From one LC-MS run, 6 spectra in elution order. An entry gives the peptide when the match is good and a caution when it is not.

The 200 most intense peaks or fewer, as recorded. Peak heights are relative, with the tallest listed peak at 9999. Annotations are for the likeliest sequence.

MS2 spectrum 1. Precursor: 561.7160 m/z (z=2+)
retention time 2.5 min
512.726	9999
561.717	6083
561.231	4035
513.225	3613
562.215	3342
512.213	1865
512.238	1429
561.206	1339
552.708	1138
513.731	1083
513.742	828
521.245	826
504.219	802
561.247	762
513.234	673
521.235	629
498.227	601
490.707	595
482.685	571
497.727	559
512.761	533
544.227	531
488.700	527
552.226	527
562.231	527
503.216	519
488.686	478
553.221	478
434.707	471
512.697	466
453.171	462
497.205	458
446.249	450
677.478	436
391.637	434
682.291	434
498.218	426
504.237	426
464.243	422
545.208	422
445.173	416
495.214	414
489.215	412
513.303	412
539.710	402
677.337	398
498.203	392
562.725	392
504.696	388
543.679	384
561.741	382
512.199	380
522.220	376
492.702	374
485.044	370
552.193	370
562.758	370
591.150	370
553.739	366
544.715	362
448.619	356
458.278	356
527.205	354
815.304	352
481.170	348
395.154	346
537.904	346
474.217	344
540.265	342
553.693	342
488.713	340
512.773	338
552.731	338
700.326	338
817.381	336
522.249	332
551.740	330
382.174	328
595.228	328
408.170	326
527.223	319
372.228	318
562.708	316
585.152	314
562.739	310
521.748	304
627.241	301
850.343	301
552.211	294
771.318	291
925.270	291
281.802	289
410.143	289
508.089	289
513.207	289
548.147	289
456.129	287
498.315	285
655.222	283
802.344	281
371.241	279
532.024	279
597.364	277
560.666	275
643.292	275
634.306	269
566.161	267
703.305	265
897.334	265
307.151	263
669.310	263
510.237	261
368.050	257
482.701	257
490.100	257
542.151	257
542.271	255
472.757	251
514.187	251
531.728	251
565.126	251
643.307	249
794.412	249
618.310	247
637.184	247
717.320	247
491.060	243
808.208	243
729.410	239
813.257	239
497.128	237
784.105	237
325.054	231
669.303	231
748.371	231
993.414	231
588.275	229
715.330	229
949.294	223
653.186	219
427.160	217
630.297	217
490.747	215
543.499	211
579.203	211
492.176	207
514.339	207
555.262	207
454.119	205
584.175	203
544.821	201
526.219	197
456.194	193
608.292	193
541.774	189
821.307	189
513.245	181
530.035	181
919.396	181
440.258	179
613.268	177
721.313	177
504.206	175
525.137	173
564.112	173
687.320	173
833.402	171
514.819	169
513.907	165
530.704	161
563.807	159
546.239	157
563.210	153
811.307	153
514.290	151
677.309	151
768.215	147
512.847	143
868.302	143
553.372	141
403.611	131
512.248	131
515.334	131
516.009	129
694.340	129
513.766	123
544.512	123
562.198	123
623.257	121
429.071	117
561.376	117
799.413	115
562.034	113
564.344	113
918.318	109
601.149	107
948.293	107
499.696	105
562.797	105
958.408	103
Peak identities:
- 512.726: p-H3PO4^2
- 561.717: p^2
- 552.708: p-H2O^2
- 446.249: y3
- 815.304: y6
- 481.170: y7-NH3^2
- 395.154: b4
- 850.343: b8-H3PO4
- 717.320: y6-H3PO4
- 630.297: y5-H3PO4
- 579.203: b6-H3PO4
- 948.293: b8
Ranked matches:
#1 SGYSS[+79.9663]DRDR | favoured, 80%
#2 SGYS[+79.9663]SDRDR | outside chance, 10%
Protein match: Probable ATP-dependent RNA helicase DDX5 (DDX5, P17844)
Organism: Homo sapiens

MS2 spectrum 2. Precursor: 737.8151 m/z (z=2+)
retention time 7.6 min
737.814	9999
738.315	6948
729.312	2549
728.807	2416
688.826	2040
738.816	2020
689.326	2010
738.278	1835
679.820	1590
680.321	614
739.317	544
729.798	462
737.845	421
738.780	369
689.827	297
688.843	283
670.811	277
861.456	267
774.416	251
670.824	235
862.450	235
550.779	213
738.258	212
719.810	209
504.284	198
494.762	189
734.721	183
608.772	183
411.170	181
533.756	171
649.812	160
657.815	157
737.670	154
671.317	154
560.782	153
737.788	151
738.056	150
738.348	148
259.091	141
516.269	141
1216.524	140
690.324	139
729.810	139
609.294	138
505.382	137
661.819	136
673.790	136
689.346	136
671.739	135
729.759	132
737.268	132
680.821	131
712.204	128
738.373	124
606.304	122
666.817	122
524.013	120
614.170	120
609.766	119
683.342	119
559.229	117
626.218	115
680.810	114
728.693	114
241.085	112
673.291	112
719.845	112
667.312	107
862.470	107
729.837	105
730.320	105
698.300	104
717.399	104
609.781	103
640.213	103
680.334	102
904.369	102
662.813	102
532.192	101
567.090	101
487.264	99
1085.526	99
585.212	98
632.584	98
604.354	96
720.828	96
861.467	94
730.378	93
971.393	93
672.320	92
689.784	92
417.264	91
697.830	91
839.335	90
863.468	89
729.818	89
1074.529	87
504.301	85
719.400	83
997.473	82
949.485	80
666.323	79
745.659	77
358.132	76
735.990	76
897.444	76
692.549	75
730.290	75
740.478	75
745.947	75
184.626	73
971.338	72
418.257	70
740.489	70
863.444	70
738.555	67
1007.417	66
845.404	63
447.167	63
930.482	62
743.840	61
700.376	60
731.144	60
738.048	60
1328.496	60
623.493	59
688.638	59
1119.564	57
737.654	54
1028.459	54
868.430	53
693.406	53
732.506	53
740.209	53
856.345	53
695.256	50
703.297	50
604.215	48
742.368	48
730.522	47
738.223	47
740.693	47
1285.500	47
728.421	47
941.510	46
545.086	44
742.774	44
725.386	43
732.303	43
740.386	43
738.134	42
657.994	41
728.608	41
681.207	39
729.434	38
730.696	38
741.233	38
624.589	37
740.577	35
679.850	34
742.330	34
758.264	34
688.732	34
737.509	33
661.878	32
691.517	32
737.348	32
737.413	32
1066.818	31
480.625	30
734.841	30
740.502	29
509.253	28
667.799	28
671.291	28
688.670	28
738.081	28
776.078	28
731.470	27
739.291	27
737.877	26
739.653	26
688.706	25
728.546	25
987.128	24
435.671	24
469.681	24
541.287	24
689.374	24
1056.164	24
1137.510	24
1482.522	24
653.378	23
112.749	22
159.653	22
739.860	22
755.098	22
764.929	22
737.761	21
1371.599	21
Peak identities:
- 737.814: p^2
- 729.312: p-NH3^2
- 728.807: p-H2O^2
- 688.826: p-H3PO4^2
- 689.326: p-H3PO4^2 13C
- 861.456: y8
- 774.416: y7
- 504.284: y4
- 608.772: y11^2
- 259.091: b2
- 516.269: y10-H3PO4^2
- 1216.524: y11
- 673.790: y12^2 13C
- 614.170: b5
- 241.085: b2-H2O
- 673.291: y12^2
- 717.399: y6
- 487.264: y4-NH3
- 417.264: y3
- 971.338: b9
- 447.167: b4
- 930.482: y9-H3PO4
- 700.376: y6-NH3
- 1328.496: b12
- 1028.459: y9
- 740.209: b7-H2O
Ranked matches:
#1 EESTS[+79.9663]SGNVSNRK | probable, 95%
Precursor mass error: +4.0 ppm
Protein match: Transcription elongation factor A protein 1 (TCEA1, P23193)
Organism: Homo sapiens

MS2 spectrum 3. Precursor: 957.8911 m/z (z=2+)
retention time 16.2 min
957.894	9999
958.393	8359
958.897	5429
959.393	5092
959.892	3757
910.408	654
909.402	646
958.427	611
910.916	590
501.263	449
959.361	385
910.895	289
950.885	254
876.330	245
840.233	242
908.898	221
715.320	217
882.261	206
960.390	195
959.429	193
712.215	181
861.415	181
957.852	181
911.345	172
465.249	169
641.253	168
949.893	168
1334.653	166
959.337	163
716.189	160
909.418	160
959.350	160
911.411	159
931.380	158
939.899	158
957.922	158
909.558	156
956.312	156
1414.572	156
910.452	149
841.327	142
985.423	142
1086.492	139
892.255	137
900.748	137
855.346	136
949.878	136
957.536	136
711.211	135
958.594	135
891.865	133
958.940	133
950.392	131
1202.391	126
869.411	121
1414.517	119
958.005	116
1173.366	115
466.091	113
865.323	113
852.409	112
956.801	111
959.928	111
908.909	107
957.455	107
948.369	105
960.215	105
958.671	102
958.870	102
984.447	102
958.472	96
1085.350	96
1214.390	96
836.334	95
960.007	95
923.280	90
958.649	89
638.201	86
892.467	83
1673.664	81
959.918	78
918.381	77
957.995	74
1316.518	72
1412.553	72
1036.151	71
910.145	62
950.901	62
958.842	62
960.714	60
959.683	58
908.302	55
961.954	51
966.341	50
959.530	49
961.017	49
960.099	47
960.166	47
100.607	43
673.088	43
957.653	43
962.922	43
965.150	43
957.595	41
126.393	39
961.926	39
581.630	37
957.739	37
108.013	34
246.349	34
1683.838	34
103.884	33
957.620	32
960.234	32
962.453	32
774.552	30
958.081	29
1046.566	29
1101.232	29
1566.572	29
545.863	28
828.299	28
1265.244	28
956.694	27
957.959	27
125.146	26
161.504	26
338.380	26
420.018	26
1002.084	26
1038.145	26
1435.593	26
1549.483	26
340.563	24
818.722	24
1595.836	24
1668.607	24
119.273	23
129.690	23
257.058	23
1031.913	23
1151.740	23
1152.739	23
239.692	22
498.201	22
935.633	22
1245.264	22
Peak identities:
- 957.894: p^2
- 501.263: y4
- 876.330: b15-NH3^2
- 908.898: p-H3PO4^2
- 1414.517: b12
- 1085.350: b9
- 1316.518: b12-H3PO4
Ranked matches:
#1 S[+79.9663]RSSNNDDEDLTPEQK | uncertain, 55%

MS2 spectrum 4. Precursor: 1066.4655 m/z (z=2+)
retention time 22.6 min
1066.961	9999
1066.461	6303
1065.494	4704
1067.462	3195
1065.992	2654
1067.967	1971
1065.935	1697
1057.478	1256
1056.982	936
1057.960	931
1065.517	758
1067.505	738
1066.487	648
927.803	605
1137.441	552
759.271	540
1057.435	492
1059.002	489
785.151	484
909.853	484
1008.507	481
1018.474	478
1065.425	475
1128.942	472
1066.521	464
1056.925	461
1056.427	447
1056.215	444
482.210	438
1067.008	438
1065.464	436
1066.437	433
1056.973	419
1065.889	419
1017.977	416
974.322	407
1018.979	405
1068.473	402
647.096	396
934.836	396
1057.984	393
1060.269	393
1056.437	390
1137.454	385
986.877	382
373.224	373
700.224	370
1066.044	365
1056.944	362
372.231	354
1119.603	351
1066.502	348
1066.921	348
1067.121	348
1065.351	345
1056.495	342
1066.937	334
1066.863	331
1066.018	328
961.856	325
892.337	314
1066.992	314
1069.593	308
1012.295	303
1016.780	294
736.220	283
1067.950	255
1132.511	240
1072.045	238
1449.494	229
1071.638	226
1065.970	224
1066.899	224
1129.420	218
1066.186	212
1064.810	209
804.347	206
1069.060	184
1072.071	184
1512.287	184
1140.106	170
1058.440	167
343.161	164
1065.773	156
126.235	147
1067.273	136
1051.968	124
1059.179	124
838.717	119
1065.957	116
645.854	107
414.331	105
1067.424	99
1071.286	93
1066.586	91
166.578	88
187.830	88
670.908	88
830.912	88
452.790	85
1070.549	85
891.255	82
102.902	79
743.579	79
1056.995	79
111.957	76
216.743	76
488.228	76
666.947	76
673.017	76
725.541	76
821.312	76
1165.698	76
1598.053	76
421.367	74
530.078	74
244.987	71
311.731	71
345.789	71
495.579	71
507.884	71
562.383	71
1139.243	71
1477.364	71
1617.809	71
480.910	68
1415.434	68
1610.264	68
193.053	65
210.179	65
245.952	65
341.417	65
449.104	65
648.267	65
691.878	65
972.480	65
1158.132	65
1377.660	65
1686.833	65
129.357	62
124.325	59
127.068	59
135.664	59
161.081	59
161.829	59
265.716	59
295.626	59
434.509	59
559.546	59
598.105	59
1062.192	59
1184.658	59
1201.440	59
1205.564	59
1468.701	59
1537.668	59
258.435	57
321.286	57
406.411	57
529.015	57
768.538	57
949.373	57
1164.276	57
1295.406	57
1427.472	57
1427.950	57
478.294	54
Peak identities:
- 1066.461: p^2
- 1057.960: p-NH3^2
- 372.231: y4
- 736.220: b6
- 1449.494: b13
Ranked matches:
#1 KVSSS[+79.9663]S[+79.9663]PQSGC[+57.0215]PSPTIPAGK | outside chance, 10%
#2 KVSS[+79.9663]SS[+79.9663]PQSGC[+57.0215]PSPTIPAGK | outside chance, 10%
#3 KVS[+79.9663]SSS[+79.9663]PQSGC[+57.0215]PSPTIPAGK | outside chance, 5%
#4 KVSS[+79.9663]S[+79.9663]SPQSGC[+57.0215]PSPTIPAGK | outside chance, 5%

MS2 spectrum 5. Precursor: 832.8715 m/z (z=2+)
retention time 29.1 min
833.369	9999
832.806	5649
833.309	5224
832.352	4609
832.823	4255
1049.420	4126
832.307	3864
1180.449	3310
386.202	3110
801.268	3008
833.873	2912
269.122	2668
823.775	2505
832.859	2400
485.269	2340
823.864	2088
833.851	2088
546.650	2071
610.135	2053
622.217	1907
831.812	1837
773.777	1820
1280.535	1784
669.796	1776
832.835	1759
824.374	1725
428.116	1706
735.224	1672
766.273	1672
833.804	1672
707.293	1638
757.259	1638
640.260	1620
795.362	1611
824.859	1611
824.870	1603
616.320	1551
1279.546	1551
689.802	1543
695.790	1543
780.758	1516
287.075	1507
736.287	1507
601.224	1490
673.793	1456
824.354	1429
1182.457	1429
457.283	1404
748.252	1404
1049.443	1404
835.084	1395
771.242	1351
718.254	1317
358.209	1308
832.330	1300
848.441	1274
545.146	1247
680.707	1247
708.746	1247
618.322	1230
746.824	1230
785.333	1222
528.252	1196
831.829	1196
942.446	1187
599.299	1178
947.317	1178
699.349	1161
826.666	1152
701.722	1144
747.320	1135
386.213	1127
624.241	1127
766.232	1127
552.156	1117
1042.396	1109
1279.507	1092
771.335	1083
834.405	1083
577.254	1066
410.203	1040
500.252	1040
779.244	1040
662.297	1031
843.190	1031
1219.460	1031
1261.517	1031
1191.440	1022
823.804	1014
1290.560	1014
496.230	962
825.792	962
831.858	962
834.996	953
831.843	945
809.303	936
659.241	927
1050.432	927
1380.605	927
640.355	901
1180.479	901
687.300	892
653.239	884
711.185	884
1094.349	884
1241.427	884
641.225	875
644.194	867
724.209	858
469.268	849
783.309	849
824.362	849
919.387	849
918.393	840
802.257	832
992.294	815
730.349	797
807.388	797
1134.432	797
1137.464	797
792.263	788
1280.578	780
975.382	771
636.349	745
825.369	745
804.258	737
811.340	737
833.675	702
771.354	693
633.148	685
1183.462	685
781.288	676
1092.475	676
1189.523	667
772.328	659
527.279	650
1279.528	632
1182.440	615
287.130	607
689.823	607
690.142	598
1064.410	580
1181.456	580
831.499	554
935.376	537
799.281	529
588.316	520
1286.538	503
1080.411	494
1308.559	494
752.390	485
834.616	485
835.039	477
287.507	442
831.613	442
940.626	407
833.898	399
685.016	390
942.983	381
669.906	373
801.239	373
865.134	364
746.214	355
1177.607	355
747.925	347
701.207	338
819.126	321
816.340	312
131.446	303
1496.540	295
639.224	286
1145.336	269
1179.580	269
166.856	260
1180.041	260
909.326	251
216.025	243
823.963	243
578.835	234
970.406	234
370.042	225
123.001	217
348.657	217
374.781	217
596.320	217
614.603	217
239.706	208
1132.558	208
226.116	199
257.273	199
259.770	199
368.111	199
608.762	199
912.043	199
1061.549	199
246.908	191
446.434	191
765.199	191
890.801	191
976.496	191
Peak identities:
- 1049.420: y8
- 1180.449: y9
- 386.202: b4
- 269.122: b3-H2O
- 485.269: b5
- 823.864: p-H2O^2
- 640.260: y10^2
- 824.859: p-H2O^2 13C2
- 824.870: p-H2O^2 13C2
- 616.320: b6
- 1279.546: y10
- 689.802: y11^2
- 824.354: p-NH3^2
- 358.209: a4
- 746.824: y12^2
- 747.320: y12^2 13C
- 1042.396: b9-H2O
- 1261.517: y10-H2O
- 1050.432: y8 13C
- 824.362: p-H2O^2 13C
- 730.349: b7
- 825.369: p-H2O^2 13C3
- 287.130: b3
- 1181.456: y9 13C
- 935.376: y7
- 588.316: a6
Ranked matches:
#1 ATNVVMNY[+79.9663]SEIESK | probable, 90%
Precursor mass error: +7.2 ppm
Protein match: Clathrin interactor 1 (CLINT1, Q14677)
Organism: Homo sapiens

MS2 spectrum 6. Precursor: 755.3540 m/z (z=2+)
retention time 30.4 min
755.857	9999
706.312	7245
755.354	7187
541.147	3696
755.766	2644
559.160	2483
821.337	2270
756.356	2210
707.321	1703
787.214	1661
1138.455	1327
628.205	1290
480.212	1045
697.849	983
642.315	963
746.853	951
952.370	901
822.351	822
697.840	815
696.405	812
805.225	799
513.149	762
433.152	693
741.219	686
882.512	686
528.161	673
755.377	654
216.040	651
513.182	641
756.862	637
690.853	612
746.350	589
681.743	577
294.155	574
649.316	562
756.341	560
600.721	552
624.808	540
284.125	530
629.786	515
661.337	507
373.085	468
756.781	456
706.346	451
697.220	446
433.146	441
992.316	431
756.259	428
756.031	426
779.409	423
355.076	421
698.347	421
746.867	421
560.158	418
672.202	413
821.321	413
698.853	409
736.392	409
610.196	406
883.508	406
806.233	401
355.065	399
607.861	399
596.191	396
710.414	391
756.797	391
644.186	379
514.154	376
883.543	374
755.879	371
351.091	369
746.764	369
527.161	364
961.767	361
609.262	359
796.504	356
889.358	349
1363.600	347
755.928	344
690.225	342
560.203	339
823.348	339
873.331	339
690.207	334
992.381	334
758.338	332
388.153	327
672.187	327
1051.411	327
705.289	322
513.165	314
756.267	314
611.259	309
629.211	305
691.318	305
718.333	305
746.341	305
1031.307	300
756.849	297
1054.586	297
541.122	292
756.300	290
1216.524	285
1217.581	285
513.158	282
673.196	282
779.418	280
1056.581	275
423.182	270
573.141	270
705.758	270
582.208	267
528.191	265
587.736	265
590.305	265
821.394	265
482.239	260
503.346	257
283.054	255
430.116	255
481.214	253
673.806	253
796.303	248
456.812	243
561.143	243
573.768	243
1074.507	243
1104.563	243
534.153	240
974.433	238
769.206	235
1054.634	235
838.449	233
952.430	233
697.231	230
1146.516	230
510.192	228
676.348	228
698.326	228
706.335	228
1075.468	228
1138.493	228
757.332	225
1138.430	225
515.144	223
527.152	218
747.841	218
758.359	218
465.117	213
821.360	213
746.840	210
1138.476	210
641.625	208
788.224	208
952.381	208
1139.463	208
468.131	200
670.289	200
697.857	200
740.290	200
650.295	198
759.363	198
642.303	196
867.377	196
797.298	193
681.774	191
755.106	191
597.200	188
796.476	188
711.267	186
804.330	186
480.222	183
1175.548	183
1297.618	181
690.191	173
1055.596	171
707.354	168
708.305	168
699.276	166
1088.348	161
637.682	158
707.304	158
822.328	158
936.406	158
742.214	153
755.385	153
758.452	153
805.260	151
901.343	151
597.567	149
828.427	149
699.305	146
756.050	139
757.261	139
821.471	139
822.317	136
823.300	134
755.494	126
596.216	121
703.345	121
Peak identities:
- 755.354: p^2
- 628.205: b5
- 746.853: p-NH3^2
- 697.840: y12^2
- 696.405: y6
- 882.512: y8
- 746.350: p-H2O^2
- 649.316: y11^2
- 697.220: b6-H2O
- 610.196: b5-H2O
- 883.508: y8 13C
- 527.161: b4
- 1363.600: b12
- 629.211: b5 13C
- 1054.586: y10
- 1216.524: b11-H2O
- 796.303: b7-H2O
- 1297.618: y11
- 1055.596: y10 13C
Ranked matches:
#1 DPY[+79.9663]ATSVGHLIEK | probable, 90%
Precursor mass error: +1.5 ppm
Protein match: TOM1-like protein 1 (TOM1L1, O75674)
Organism: Homo sapiens

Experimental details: Sample: Homo sapiens. Conditions of this sample: strain: HEK293T; material: cell lysate; extract: TiO2 phosphopeptide enrichment. Digest: trypsin.